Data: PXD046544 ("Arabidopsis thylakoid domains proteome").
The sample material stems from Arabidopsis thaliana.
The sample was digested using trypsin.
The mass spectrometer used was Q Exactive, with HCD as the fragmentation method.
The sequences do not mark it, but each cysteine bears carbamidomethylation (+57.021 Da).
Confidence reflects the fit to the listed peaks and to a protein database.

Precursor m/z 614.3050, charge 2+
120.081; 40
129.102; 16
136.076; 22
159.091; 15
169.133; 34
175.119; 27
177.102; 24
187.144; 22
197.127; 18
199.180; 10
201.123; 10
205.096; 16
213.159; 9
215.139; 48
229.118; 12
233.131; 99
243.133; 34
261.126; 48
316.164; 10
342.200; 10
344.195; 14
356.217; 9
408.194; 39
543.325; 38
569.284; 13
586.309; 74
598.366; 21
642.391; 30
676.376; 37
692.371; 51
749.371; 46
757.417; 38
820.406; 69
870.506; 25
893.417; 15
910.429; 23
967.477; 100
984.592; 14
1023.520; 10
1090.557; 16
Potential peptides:
#1 M[Oxidation]LFAYPWQR [firm]
PTMs: oxidation on M1
Chemical formula: C59H82N14O13S
Monoisotopic mass: 1226.5907 Da
Error: +3.9 ppm
Bonds covered: 5 of 8
Source protein: Serine protease SPPA, chloroplastic (SPPA, Q9C9C0)
Location: 113-121
Species: Arabidopsis thaliana
Order not fixed by the main ion series: M1-L2, P6-Q8
Fragment matches: imm(F) = 120.081; imm(Y) = 136.076; imm(W) = 159.091; y1 = 175.119; b2-64 = 197.127; a2 = 233.131; b2 = 261.126; b3-64 = 344.195; b3 = 408.194; y4-17 = 569.284; y4 = 586.309; y5 = 749.371; y6 = 820.406; y7 = 967.477
Probable co-eluting peptide: EIIIDVPLASR (2+, m/z 613.36): b2 = 243.133; b3 = 356.217; y5 = 543.325; y6 = 642.391; y7 = 757.417; y8 = 870.506